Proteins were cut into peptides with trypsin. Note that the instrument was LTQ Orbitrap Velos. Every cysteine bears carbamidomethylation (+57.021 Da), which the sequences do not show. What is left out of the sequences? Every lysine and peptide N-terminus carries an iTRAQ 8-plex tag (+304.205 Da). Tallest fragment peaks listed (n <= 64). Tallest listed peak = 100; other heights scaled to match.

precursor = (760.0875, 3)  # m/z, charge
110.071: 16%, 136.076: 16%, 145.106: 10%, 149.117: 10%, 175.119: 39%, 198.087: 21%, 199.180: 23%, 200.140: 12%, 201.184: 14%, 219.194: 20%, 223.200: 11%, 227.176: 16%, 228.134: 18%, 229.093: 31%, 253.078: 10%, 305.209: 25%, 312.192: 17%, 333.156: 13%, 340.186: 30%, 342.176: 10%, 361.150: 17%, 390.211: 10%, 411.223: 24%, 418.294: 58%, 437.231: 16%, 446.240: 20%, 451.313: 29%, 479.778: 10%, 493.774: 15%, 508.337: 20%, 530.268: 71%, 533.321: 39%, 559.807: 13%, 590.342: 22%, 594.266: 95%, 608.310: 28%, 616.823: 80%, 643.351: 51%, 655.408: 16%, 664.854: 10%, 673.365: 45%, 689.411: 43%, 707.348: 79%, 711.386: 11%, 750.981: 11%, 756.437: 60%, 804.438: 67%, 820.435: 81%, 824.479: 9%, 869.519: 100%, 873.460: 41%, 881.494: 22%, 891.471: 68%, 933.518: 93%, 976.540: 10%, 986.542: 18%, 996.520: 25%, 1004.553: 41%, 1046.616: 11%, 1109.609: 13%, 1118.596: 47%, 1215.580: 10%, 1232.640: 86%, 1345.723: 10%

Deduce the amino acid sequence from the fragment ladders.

The neutral mass of the precursor (m/z 760.0875, 3+) is 2277.241 Da.

y series read C-terminus first; origin at water plus a proton (19.018):
y1 175.119: +156.101 = R
y3 390.211: +215.092 = a gap (could be N + T, or Q + S, in either order)
y5 594.266: +204.055 = a gap (could be G + M(+15.99), in either order)
y6 707.348: +113.082 = L/I
y7 820.435: +113.087 = L/I
y8 933.518: +113.083 = L/I
Beyond the last y ion, up to the whole peptide (MH+): 1344.73 = unidentified residues

Here is the b series, read from the N-terminus and starting from a proton (1.007):
b1 418.294: +417.287 = L/I with the terminal +304.21
b2 533.321: +115.027 = D
b3 590.342: +57.021 = G
b4 689.411: +99.069 = V
b5 804.438: +115.027 = D
b6 891.471: +87.033 = S
b7 1004.553: +113.082 = L/I
b8 1118.596: +114.043 = N
b9 1232.640: +114.044 = N
b10 1345.723: +113.083 = L/I

Result: LDGVDSLNNLLLL(204.055 Da)(215.092 Da)R, incomplete where a mass is shown. Read L as L or I.

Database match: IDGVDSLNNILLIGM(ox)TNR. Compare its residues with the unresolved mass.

Gap 204.055 -> GM(ox) (204.057)
Gap 215.092 -> TN (215.091)
The whole peptide comes to 2277.231 Da, against 2277.241 measured.

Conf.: near certain
Explained peaks: 175.12 y1, 390.21 y3, 594.27 y5, 707.35 y6, 820.44 y7, 933.52 y8, 873.46 y16 2+, 418.29 b1, 533.32 b2, 590.34 b3, 689.41 b4, 804.44 b5, 891.47 b6, 1004.55 b7, 1118.60 b8, 1232.64 b9, 1345.72 b10, 530.27 y5-CH4SO, 643.35 y6-CH4SO, 756.44 y7-CH4SO, 869.52 y8-CH4SO, 986.54 b7-H2O, 199.18 internal IL-CO, 200.14 internal LN-CO, 227.18 internal IL, 228.13 internal LN, 229.09 internal NN, 342.18 internal LNN, 305.21 intact tag